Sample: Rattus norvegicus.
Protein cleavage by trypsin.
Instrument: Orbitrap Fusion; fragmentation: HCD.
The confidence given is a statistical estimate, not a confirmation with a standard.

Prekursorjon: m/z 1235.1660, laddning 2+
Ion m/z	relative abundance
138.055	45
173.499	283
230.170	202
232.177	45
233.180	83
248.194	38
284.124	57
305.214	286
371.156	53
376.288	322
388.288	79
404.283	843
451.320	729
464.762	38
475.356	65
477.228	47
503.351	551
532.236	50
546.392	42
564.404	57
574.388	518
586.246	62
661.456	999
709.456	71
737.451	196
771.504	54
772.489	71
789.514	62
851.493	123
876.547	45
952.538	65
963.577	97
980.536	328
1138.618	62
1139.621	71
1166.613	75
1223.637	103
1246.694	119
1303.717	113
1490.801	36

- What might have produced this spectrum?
  [TMTpro]-VVAYNEWGPGESSQPIK[TMTpro] (prob. 99%)

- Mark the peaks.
  451.320 -> y1, 564.404 -> y2, 661.456 -> y3, 789.514 -> y4, 876.547 -> y5, 963.577 -> y6, 1246.694 -> y9, 1303.717 -> y10, 404.283 -> b1, 503.351 -> b2, 574.388 -> b3, 737.451 -> b4, 851.493 -> b5, 980.536 -> b6, 1166.613 -> b7, 1223.637 -> b8, 771.504 -> y4-H2O, 772.489 -> y4-NH3, 376.288 -> a1, 475.356 -> a2, 546.392 -> a3, 709.456 -> a4, 952.538 -> a6, 1138.618 -> a7, 284.124 -> internal PGE, 371.156 -> internal PGES, 586.246 -> internal PGESSQ, 305.214 -> intact tag, 1139.621 -> a7 13C

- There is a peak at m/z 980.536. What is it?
  Identity of m/z 980.536: b6 - the first 6 residues (VVAYNE), charge 1+.